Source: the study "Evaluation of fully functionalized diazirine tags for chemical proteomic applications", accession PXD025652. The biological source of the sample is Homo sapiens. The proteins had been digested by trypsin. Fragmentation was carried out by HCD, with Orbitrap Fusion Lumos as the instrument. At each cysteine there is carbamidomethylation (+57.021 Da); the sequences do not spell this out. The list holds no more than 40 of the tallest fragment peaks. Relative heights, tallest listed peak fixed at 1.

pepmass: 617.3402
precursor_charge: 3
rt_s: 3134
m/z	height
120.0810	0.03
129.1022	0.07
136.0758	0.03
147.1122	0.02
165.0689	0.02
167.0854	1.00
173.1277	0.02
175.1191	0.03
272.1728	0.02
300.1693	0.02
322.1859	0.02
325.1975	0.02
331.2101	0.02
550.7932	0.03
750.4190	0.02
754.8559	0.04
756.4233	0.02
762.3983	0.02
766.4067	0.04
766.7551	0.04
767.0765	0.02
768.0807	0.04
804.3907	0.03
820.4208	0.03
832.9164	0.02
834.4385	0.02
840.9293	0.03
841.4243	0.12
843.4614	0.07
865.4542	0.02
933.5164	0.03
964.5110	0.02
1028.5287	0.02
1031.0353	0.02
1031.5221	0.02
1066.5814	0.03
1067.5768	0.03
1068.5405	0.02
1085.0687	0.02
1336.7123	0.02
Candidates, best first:
  RRGSSGSVVVDLLYWR (prob. 90%)
Modified residues: none
Molecular formula: C82H132N26O23
Bond coverage: 4 of 15
From protein: Isoform B of Reticulon-4 (RTN4, Q9NQC3-2)
Protein's organism: Homo sapiens
Neutral mass: 1848.999 Da
Order taken from the database: R1-V9, L12-W15
Fragment annotation:
136.0758	Y immonium
175.1191	y1
550.7932	b11²⁺
750.4190	y5
865.4542	y6
964.5110	y7